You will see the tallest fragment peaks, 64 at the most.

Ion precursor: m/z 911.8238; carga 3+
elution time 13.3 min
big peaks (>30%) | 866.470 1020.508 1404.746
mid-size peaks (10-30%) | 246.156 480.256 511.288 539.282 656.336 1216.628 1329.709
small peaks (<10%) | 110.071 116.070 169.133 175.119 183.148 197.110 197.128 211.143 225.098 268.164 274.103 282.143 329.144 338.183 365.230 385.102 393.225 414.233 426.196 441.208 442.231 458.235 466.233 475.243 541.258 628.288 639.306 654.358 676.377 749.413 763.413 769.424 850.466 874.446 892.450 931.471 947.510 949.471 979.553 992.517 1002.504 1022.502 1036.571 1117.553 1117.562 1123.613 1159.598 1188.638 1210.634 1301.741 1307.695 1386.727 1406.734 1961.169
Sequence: AALHSPVSEGAPVIPPSSGLPLPTPDAR
Posterior probability: 99%
Runners-up: nothing close
Modified residues: none
Monoisotopic mass: 2732.4497 Da
Mass error: -0.1 ppm
Intensity explained: 88%
Backbone bonds with an ion: 21 of 27
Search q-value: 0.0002
Fragment annotation: 175.119 [y1]; 246.156 [y2]; 458.235 [y4]; 656.336 [y6]; 769.424 [y7]; 866.470 [y8]; 979.553 [y9]; 1036.571 [y10]; 1123.613 [y11]; 1210.634 [y12]; 1307.695 [y13]; 1404.746 [y14]; 393.225 [b4]; 480.256 [b5]; 676.377 [b7]; 763.413 [b8]; 892.450 [b9]; 949.471 [b10]; 475.243 [b10²⁺]; 1020.508 [b11]; 1117.562 [b12]; 1216.628 [b13]; 1329.709 [b14]; 441.208 [y4-NH3]; 639.306 [y6-NH3]; 1386.727 [y14-H2O]; 874.446 [b9-H2O]; 931.471 [b10-H2O]; 466.233 [b10-H2O²⁺]; 1002.504 [b11-H2O]; 365.230 [a4]; 992.517 [a11]; 1188.638 [a13]; 169.133 [internal PV-CO]; 183.148 [internal IP-CO]; 197.128 [internal PV]; 211.143 [internal IP]; 225.098 [internal HS]; 268.164 [internal APV]; 274.103 [internal SEG]; 282.143 [internal PPS]; 329.144 [internal PSSG]; 338.183 [internal LHS]; 426.196 [internal PPSSG]; 442.231 [internal PSSGL]; 539.282 [internal PPSSGL]; 541.258 [internal PVSEGA]; 110.071 [H immonium]

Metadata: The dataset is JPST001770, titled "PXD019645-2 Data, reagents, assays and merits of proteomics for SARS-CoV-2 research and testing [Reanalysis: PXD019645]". Proteolysis: trypsin. Recorded on Orbitrap Fusion Lumos.